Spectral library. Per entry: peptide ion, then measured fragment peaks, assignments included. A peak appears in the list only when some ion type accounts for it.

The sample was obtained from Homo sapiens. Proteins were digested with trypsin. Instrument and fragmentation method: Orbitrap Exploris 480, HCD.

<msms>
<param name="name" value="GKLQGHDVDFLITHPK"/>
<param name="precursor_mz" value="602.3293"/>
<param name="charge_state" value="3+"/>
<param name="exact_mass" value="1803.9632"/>
<MZ>120.08 129.10 130.09 147.11 244.17 352.20 368.69 475.74 482.27 549.27 595.36 708.44 736.38 855.51 950.47 970.54 1097.54 1184.63</MZ>
<ab>31 100 18 29 46 6 16 13 8 5 17 9 9 6 8 8 6 5</ab>
<ann>"Imm-F" "y1-H2O" "y1-NH3" "y1" "y2" "internal ITH" "b7^2" "b9^2" "y4" "b10^2" "y5" "y6" "b7" "y7" "b9" "y8" "b10" "y10"</ann>
</msms>
Estimated confidence: 0.99

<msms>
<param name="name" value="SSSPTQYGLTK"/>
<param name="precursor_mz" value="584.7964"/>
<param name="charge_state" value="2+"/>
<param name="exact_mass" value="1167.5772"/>
<MZ>129.10 136.08 157.06 244.09 248.16 272.16 309.16 327.17 418.27 454.25 488.76 581.33 692.36 709.39 792.43 810.44 889.48 907.49 994.52</MZ>
<ab>35 100 41 36 20 40 6 10 22 80 35 35 13 31 8 59 8 69 20</ab>
<ann>"y1-H2O" "Imm-Y" "b2-H2O" "b3-H2O" "y2" "internal GLT" "internal PTQ-H2O" "internal PTQ" "y4" "y8^2" "y9-H2O^2" "y5" "y6-NH3" "y6" "y7-H2O" "y7" "y8-H2O" "y8" "y9"</ann>
</msms>
Estimated confidence: 0.99

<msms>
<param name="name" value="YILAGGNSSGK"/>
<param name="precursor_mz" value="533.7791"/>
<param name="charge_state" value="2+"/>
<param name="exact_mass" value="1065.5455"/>
<MZ>129.10 130.09 136.08 147.11 185.13 249.16 277.15 291.17 378.20 549.26 606.29 677.32 790.41</MZ>
<ab>16 9 88 6 6 100 34 10 9 6 38 44 60</ab>
<ann>"y1-H2O" "y1-NH3" "Imm-Y" "y1" "internal LA" "a2" "b2" "y3" "y4" "y6" "y7" "y8" "y9"</ann>
</msms>
Estimated confidence: 0.99

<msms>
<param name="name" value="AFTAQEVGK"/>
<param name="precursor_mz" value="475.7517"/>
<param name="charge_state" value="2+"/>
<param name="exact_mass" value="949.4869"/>
<MZ>120.08 129.10 147.11 191.12 200.10 204.13 219.11 258.11 301.15 302.15 303.20 320.16 329.14 357.18 430.19 431.23 432.25 542.29 543.28 560.30 631.34 714.38 732.39 879.45</MZ>
<ab>100 28 20 73 5 22 19 5 5 5 15 3 4 6 11 8 9 4 9 11 26 2 43 2</ab>
<ann>"Imm-F" "y1-H2O" "y1" "a2" "internal AQ" "y2" "b2" "internal QE" "internal TAQ" "b3-H2O" "y3" "b3" "internal AQE" "internal QEV" "internal TAQE" "y8-H2O^2" "y4" "y5-H2O" "y5-NH3" "y5" "y6" "y7-H2O" "y7" "y8"</ann>
</msms>
Estimated confidence: 0.99